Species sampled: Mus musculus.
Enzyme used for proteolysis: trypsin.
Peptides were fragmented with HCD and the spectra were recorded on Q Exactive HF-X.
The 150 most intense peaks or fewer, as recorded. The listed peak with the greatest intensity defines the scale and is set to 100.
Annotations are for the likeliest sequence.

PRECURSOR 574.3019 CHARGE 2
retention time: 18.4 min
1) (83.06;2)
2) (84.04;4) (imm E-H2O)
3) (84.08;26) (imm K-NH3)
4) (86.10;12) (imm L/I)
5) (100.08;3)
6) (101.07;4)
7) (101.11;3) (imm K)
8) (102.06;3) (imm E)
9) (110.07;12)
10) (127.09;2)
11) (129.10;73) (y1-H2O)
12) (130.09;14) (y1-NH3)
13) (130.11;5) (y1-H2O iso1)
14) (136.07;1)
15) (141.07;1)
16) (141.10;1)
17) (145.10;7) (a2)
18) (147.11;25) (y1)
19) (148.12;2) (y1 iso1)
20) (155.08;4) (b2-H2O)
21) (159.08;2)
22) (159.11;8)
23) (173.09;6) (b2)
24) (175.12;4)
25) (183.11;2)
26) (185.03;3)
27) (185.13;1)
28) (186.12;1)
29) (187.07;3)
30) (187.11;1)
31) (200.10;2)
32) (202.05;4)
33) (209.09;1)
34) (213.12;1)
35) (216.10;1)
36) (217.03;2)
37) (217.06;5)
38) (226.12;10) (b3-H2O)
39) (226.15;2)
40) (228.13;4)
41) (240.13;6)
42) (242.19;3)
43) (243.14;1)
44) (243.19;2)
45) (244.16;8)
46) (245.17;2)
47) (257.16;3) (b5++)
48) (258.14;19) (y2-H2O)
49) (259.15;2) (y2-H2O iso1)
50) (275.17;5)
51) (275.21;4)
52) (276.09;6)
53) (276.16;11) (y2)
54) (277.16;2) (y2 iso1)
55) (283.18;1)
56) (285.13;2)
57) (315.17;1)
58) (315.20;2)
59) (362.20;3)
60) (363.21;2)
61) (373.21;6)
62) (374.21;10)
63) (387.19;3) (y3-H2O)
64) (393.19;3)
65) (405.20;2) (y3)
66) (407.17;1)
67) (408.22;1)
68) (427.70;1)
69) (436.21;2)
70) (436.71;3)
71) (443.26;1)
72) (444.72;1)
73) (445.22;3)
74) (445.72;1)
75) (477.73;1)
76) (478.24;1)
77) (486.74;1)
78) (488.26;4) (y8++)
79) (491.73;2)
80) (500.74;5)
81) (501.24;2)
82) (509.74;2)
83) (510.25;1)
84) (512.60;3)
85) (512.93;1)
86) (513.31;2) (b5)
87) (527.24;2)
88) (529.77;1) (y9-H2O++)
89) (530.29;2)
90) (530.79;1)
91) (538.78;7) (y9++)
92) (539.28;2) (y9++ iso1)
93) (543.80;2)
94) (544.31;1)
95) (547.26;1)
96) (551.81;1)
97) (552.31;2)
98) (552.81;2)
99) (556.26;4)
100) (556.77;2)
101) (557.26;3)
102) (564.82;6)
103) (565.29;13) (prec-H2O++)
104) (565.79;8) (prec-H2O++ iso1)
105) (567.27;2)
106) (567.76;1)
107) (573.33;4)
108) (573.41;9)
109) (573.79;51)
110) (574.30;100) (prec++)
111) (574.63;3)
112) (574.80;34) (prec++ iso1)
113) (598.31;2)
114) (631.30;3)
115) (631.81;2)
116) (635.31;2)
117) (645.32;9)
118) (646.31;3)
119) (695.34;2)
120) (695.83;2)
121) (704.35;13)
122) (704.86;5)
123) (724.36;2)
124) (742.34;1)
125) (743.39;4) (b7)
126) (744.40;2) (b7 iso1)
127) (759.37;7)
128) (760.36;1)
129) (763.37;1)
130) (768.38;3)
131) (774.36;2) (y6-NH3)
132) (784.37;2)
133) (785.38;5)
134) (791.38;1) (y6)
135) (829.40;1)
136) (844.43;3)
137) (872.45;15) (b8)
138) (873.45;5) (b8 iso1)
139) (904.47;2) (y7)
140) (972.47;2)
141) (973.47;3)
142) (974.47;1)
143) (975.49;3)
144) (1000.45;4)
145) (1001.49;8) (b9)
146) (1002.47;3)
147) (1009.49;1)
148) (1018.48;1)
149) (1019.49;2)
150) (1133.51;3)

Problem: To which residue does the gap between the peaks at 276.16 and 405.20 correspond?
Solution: Observed difference: 129.04. Matching residue: glutamate (E). Residue mass: 129.04.

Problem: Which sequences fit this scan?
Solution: ATAIRTEEEK (0.99)

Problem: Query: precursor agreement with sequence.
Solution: Computed m/z 574.3013, giving +1.0 ppm error.

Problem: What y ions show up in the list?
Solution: y1, y2, y3, y6, y7, y8 and y9.

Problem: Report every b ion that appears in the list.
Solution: b2, b5, b7, b8 and b9.